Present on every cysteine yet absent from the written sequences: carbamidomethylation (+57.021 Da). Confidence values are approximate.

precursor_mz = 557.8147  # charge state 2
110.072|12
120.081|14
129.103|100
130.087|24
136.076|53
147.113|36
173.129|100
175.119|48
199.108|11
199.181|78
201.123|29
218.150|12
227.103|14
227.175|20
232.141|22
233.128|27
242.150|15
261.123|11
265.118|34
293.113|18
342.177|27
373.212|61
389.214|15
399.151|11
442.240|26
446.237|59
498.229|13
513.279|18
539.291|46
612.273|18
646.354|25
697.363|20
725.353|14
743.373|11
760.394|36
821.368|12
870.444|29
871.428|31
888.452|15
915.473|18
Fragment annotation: 147.113 (y1 +K), 218.150 (y2 +A), 389.214 (y4 +GN), 446.237 (y5 +G), 646.354 (y7 +SL), 760.394 (y8 +N), 888.452 (y9 +Q), 227.175 (b2 +IL), 129.103 (y1-H2O), 130.087 (y1-NH3), 201.123 (y2-NH3), 743.373 (y8-NH3), 870.444 (y9-H2O), 871.428 (y9-NH3), 199.181 (a2), 342.177 (internal LGGN)
First choice: ILQNSLGGNAK - 99%
PTMs: none | Calculated monoisotopic mass: 1113.6142 Da | Precursor mass error: +0.6 ppm | Share of listed intensity explained: 46% | Stretches of unproven order: S5-L6, G8-N9

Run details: The study covers Spodoptera frugiperda and Trichoplusia ni. Sample conditions: strain: Sf21; material: cells; extract: tryptic peptides, high pH reversed-phase prefractionated; method: MaxQuant Andromeda peak list, HCD FTMS. Peptides were generated by digestion with trypsin. Processing: isotope clusters collapsed and converted to charge 1; other peaks left as measured.